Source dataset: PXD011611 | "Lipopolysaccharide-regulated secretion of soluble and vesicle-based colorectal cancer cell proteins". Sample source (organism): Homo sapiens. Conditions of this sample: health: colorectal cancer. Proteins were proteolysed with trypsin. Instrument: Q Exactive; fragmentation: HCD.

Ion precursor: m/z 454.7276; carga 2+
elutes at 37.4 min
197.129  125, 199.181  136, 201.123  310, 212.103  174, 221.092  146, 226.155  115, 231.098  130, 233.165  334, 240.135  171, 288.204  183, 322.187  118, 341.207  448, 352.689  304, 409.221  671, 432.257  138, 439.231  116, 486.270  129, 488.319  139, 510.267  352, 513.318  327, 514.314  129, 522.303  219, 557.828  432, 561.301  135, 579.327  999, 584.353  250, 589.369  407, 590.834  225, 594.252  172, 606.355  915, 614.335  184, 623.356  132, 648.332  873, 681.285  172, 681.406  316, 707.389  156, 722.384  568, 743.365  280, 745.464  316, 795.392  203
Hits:
1. ADE(me)GISFR: 90%
Formula: C39H61N11O14
Monoisotopic mass: 907.4399 Da
Error: +0.8 ppm
Share of listed intensity explained: 25%
Bonds covered: 5 of 7
From protein: Peroxiredoxin-1 (PRDX1, Q06830)
Protein positions: 121-128
Organism: Homo sapiens
Neutral mass: 907.441 Da
Stretches of unproven order: A1-D2, F7-R8
Ions assigned:
mz,ion
322.187,y2 +FR
409.221,y3 +S
522.303,y4 +I
579.327,y5 +G
722.384,y6 +E(me)
352.689,y6-H2O^2